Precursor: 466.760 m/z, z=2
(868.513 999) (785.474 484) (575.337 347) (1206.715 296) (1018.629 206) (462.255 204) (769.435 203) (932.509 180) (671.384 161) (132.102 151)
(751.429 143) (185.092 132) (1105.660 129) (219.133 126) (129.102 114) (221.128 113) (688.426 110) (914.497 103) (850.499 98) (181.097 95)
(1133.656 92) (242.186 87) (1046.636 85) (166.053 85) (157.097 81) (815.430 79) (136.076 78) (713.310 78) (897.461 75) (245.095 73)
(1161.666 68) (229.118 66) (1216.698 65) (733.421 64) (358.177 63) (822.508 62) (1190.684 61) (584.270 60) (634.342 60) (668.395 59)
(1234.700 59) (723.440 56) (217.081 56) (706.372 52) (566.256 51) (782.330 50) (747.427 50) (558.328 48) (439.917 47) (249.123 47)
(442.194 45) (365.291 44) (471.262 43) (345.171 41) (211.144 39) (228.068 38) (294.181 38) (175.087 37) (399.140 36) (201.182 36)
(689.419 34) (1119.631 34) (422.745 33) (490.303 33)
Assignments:
m/z 462.255: y4
m/z 575.337: y5
m/z 688.426: y6
m/z 785.474: y7
m/z 245.095: b2
m/z 358.177: b3
m/z 471.262: b4
m/z 815.430: b7
m/z 229.118: y2-H2O
m/z 181.097: b2-CH4SO
m/z 294.181: b3-CH4SO
m/z 751.429: b7-CH4SO
m/z 932.509: precursor
m/z 668.395: PLLKSE internal
Best match: M(+15.99)PLLKSEV 0.99
PTMs: oxidation on M1 | Formula: C41H73N9O13S | Calculated monoisotopic mass: 931.5049 Da | Matched intensity: 29% | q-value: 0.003 | From protein: Exosome complex component 10 (EXOSC10, Q01780) | Residues whose order the peaks leave open: K5-E7

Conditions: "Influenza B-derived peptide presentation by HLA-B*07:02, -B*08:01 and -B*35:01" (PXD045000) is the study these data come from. The biological material was derived from Homo sapiens. The workflow contained no protease digestion step. Spectra from Q Exactive.